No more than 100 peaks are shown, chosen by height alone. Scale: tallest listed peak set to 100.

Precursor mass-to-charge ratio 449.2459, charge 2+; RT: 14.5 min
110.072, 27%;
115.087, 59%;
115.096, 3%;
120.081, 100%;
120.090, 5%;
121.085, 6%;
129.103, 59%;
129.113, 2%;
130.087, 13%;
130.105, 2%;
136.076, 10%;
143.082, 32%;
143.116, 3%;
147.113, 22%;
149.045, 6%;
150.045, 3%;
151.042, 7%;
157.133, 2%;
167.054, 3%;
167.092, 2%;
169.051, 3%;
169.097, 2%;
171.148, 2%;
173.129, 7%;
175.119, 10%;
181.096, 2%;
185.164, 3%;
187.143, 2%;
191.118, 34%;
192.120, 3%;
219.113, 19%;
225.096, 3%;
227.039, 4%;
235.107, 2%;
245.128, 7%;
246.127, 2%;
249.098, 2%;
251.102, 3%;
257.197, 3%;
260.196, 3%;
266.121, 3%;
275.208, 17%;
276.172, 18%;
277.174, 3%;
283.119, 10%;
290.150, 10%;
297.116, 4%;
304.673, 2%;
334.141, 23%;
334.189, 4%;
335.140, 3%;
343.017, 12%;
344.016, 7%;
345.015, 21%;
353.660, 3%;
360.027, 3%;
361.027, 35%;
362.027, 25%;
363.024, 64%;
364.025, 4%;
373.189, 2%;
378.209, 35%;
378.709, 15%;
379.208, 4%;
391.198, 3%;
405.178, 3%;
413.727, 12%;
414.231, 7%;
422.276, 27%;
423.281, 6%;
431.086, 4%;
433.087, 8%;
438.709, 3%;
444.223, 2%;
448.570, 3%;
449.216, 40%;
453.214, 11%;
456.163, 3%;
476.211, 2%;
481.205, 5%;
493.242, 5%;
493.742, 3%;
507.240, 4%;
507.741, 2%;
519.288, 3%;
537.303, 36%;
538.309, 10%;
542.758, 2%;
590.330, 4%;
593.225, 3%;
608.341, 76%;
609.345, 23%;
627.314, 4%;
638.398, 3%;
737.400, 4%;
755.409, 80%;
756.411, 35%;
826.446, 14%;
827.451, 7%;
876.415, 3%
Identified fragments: 147.113 = y1 +K | 275.208 = y2 +K | 422.276 = y3 +F | 537.303 = y4 +D | 608.341 = y5 +A | 304.673 = y5++ | 755.409 = y6 +F | 378.209 = y6++ | 826.446 = y7 +A | 413.727 = y7++ | 143.082 = b2 +AA | 290.150 = b3 +F | 476.211 = b5 +AD | 129.103 = y1-H2O | 130.087 = y1-NH3 | 257.197 = y2-H2O | 519.288 = y4-H2O | 590.330 = y5-H2O | 737.400 = y6-H2O | 115.087 = a2 | 191.118 = int AF-CO | 219.113 = int AF | 276.172 = int FK | 334.141 = int FAD | 391.198 = int DFK | 405.178 = int AFAD | 481.205 = int FADF | 120.081 = imm(F) | 121.085 = imm(F) 13C | 130.105 = y1-H2O 13C | 192.120 = int AF-CO 13C | 277.174 = int FK 13C | 378.709 = y6++ 13C | 379.208 = y6++ 13C2 | 414.231 = y7++ 13C | 423.281 = y3 13C | 538.309 = y4 13C | 609.345 = y5 13C | 756.411 = y6 13C | 827.451 = y7 13C
Ranking:
#1 AAFADFKK, 0.99
Formula: C43H64N10O11
Calculated monoisotopic mass: 896.4756 Da
Mass error: +1.8 ppm
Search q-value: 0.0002
Organism: Vibrio cholerae
Neutral mass: 896.477 Da
Residues the ladder does not order: none

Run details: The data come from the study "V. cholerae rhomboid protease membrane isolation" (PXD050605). Sample from Vibrio cholerae O1 biovar El Tor str. N16961. Conditions of this sample: strain: N16961; material: membrane fraction; fraction: gel band 10. The proteins were cleaved with trypsin. The instrument in this experiment was Orbitrap Fusion Lumos.